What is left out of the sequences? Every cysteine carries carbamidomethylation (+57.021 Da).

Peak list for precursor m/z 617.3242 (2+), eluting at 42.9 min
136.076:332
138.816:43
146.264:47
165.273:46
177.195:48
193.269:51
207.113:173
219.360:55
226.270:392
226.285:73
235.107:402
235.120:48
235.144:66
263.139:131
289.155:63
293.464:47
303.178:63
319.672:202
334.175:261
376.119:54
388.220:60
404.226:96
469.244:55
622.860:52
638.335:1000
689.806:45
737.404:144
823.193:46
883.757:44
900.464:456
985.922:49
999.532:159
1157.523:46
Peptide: YAVYVPHTAGR
Match confidence: almost certain
Mods: none
Precursor mass error: +2.9 ppm
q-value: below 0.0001
Protein: Small ribosomal subunit protein uS7 domain-containing protein (CHLRE_06g290950v5, A0A2K3DQA6)
Protein's organism: Chlamydomonas reinhardtii
Order not shown by the fragments: Y1-A2, P6-H7, A9-R11
Identified fragments:
136.076:332 imm Y
138.816:43 none
146.264:47 none
165.273:46 none
177.195:48 none
193.269:51 none
207.113:173 a2
219.360:55 none
226.270:392 none
226.285:73 none
235.107:402 b2
235.120:48 PH internal
235.144:66 VY-CO internal
263.139:131 VY internal
289.155:63 none
293.464:47 none
303.178:63 y3
319.672:202 y6^2
334.175:261 b3
376.119:54 none
388.220:60 none
404.226:96 y4
469.244:55 none
622.860:52 none
638.335:1000 y6
689.806:45 none
737.404:144 y7
823.193:46 none
883.757:44 none
900.464:456 y8
985.922:49 none
999.532:159 y9
1157.523:46 none

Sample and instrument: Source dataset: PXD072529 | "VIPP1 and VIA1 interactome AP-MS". Species in the dataset: Synechocystis sp. PCC 6803 and Chlamydomonas reinhardtii. Sample details: extract: co-immunoprecipitation eluate, in-gel trypsin digest. Proteolytic enzyme: trypsin. Fragment ions were generated by HCD.